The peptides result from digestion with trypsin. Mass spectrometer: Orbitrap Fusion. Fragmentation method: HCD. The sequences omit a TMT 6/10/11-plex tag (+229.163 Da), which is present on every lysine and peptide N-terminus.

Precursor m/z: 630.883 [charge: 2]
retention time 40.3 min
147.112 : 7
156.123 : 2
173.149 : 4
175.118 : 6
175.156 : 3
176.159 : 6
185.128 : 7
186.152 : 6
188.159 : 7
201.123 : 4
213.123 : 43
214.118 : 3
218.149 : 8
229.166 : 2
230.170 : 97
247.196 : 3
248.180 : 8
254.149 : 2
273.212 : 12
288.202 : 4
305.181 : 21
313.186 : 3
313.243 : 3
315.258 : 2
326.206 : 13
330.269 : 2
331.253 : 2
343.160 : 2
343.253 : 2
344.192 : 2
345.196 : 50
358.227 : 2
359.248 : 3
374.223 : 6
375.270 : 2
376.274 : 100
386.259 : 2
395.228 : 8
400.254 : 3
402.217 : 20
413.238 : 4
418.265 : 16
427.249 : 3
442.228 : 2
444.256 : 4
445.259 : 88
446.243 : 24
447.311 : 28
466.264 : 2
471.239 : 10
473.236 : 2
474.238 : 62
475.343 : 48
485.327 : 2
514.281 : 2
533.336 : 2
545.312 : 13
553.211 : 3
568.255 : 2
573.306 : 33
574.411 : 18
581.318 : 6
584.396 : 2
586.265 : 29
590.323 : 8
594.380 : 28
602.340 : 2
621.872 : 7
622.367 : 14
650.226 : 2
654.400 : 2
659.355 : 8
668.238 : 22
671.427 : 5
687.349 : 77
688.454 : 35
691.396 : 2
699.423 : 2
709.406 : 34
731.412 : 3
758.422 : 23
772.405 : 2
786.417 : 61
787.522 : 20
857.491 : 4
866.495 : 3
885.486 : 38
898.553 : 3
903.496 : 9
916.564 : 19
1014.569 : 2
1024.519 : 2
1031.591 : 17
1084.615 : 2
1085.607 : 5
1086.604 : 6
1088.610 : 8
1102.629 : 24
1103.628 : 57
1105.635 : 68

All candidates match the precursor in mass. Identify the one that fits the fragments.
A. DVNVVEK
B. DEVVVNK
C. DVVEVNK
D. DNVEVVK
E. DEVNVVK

Answer: E

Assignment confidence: 0.99
Labelled peaks:
y1: 376.274
cleaved tag: 230.170
b4: 687.349
b2: 474.238
b5: 786.417
b1: 345.196
y2: 475.343
b6: 885.486
y4: 688.454
b3: 573.306
a2: 446.243
a5: 758.422
y5: 787.522
y6: 916.564
y3: 574.411
prec-NH3++: 622.367
a3: 545.312
a4: 659.355
prec-H2O++: 621.872
y4-NH3: 671.427
a6: 857.491
int(VN): 214.118
y1-NH3: 359.248
y6-H2O: 898.553
int(VNV): 313.186
int(EVN): 343.160
int(EVNV): 442.228